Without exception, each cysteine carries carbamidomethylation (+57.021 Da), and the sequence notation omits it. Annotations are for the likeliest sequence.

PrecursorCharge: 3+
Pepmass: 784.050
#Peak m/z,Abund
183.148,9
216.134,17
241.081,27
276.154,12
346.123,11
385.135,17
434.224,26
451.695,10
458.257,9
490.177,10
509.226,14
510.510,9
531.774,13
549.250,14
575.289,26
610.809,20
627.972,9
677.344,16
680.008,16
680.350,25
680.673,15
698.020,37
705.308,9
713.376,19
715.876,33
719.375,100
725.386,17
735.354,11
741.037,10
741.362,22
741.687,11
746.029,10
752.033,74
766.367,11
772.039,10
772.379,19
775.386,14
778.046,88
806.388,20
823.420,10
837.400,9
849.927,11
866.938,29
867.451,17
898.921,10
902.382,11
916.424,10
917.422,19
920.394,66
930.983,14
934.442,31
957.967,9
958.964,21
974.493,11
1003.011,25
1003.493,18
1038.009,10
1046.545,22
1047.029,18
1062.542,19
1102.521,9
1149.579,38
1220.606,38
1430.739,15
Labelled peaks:
276.15: y2
434.22: y4
549.25: y5
677.34: y6
806.39: y7
934.44: y8
1062.54: y9
531.77: y9^2
1149.58: y10
575.29: y10^2
1220.61: y11
610.81: y11^2
1430.74: y13
715.88: y13^2
823.42: y15^2
866.94: y16^2
930.98: y17^2
974.49: y18^2
1003.01: y19^2
698.02: y20^3
741.04: y21^3
346.12: b3
490.18: b5
705.31: b7
920.39: b9
509.23: b10^2
837.40: b16^2
958.96: b18^2
1102.52: b21^2
916.42: y8-H2O
917.42: y8-NH3
241.08: b2-H2O
385.14: b4-H2O
902.38: b9-H2O
451.70: b9-H2O^2
778.05: precursor-H2O^3
216.13: int(SK)
741.36: y21^3 13C
741.69: y21^3 13C2
867.45: y16^2 13C
Match: (+42.01)-SESGSKSSQPLASKQEKDGTEK
Match confidence: confident, 99%
Modifications: acetylation on the N-terminus; Chemical formula: C95H160N28O41; Monoisotopic mass: 2349.1296 Da; Share of listed intensity explained: 64%; Source protein: High mobility group protein HMG-I/HMG-Y (Hmga1, P17095); Position in protein: 2-23; Species: Mus musculus; Observed mass: 2349.128 Da

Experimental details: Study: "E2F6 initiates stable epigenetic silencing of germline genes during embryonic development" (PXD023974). The biological material was derived from Mus musculus. Recorded for this sample: strain: E14TG2a embryonic stem cells; material: nuclear extract; genotype: 3xHA-E2F6 expressing; treatment: anti-HA immunoprecipitation. Mass spectrometer: Q Exactive Plus.